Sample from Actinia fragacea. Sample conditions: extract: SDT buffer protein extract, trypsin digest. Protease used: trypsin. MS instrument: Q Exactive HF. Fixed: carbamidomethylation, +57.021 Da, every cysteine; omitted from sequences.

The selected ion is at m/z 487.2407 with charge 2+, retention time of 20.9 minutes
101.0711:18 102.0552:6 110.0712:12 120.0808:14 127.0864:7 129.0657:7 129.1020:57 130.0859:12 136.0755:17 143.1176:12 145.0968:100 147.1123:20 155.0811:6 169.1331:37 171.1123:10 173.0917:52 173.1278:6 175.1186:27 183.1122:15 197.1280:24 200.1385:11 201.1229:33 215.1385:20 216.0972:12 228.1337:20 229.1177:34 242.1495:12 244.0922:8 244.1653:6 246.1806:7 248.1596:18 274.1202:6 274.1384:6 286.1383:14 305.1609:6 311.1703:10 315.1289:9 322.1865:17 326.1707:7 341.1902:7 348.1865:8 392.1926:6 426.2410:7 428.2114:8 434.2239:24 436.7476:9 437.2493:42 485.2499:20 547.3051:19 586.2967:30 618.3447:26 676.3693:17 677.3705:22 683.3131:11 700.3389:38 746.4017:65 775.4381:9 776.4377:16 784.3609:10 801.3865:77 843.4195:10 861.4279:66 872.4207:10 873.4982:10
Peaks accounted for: y1 (175.1186) | y2 (322.1865) | y3 (485.2499) | y4 (586.2967) | y5 (700.3389) | y6 (801.3865) | y7 (872.4207) | b2 (173.0917) | b3 (274.1384) | y2-NH3 (305.1609) | y5-NH3 (683.3131) | y6-NH3 (784.3609) | y6-H2O++ (392.1926) | b2-H2O (155.0811) | a2 (145.0968) | immonium F (120.0808) | immonium Y (136.0755)
Peptide: TATNTYFR [high, 99%]
Monoisotopic mass: 972.4665 Da; Precursor error: +0.4 ppm; Backbone bonds with an ion: 7 of 7; Residues the ladder does not order: none